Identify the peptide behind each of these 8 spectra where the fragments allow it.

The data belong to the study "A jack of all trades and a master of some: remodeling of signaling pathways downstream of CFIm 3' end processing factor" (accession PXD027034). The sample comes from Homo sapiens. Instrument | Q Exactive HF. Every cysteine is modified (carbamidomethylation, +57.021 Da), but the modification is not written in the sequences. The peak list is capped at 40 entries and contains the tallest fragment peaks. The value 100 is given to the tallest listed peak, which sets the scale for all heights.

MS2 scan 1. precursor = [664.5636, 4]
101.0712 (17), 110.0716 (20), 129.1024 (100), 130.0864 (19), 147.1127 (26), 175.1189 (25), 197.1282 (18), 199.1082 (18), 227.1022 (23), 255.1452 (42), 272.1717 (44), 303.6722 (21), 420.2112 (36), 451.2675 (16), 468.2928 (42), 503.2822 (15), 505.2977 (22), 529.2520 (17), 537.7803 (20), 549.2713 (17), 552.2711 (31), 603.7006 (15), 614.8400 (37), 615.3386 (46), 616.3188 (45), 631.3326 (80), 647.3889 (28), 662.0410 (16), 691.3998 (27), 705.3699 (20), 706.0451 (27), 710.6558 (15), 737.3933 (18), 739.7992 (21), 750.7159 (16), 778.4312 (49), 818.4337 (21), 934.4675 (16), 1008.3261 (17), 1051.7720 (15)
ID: not identified
Precursor neutral mass: 2654.225 Da

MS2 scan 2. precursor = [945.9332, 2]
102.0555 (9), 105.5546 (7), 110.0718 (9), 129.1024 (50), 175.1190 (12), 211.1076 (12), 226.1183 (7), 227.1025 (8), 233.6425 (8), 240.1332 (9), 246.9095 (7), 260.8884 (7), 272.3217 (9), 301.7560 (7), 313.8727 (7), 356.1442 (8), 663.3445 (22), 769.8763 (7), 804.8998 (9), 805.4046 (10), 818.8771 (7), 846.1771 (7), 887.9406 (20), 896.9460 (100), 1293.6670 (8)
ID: no confident match
Precursor neutral mass: 1889.852 Da

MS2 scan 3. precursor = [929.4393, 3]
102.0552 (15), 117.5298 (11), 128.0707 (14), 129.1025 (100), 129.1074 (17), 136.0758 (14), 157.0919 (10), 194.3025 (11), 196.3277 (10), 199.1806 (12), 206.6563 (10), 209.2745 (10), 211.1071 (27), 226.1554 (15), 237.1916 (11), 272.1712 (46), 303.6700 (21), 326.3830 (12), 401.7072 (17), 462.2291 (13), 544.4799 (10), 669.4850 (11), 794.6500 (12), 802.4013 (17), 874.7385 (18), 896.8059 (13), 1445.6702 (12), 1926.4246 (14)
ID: no confident match
Precursor neutral mass: 2785.296 Da

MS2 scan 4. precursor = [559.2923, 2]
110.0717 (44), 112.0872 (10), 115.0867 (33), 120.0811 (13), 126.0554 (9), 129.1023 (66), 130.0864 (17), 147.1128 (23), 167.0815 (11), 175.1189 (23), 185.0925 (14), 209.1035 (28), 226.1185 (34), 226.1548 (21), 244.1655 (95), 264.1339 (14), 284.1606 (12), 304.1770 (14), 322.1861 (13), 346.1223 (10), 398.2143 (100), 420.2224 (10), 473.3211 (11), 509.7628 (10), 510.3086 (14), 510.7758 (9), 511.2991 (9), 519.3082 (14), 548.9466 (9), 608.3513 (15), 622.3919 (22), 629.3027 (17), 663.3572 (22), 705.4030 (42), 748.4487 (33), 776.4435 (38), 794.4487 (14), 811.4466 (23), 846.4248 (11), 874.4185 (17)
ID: not identified
Precursor neutral mass: 1116.570 Da

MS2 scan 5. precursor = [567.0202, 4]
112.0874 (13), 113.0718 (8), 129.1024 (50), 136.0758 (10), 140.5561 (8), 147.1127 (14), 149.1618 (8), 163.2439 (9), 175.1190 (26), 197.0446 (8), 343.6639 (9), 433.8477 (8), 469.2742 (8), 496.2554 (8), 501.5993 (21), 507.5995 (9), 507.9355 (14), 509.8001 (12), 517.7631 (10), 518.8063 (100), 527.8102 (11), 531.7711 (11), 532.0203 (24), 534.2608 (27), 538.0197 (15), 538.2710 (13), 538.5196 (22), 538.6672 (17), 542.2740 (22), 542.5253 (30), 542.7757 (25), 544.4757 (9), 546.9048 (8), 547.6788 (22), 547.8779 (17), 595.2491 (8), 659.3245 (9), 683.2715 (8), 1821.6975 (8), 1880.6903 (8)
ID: not identified
Precursor neutral mass: 2264.052 Da

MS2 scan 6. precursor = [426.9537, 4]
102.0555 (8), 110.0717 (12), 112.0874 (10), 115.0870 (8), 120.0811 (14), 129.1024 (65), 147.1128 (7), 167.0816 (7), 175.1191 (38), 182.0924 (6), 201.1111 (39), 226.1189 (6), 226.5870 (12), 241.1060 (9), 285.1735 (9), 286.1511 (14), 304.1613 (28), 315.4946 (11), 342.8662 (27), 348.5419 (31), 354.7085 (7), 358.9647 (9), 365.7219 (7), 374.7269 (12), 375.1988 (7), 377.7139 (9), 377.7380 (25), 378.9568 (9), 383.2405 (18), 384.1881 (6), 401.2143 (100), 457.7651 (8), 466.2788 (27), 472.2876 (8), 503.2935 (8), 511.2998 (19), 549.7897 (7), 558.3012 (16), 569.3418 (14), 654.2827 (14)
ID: unassigned
Precursor neutral mass: 1703.786 Da

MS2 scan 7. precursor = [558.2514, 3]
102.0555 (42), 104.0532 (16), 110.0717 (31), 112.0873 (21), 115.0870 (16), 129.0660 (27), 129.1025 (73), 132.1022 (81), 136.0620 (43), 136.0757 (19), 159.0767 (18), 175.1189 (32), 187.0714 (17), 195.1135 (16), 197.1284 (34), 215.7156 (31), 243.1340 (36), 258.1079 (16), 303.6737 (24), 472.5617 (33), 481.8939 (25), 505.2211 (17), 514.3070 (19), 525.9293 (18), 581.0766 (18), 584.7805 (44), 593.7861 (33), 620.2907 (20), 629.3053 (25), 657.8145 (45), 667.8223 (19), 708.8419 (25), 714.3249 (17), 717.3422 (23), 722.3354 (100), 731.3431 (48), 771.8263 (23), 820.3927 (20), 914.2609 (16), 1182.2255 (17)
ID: none found
Precursor neutral mass: 1671.732 Da

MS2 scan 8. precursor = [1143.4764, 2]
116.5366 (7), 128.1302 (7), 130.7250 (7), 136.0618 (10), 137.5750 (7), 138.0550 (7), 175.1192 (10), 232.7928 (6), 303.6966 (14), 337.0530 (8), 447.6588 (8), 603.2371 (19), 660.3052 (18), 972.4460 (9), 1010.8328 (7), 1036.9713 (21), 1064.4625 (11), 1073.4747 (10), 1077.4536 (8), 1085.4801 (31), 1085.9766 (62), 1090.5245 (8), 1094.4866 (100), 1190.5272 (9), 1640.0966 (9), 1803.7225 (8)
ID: unidentified
Precursor neutral mass: 2284.938 Da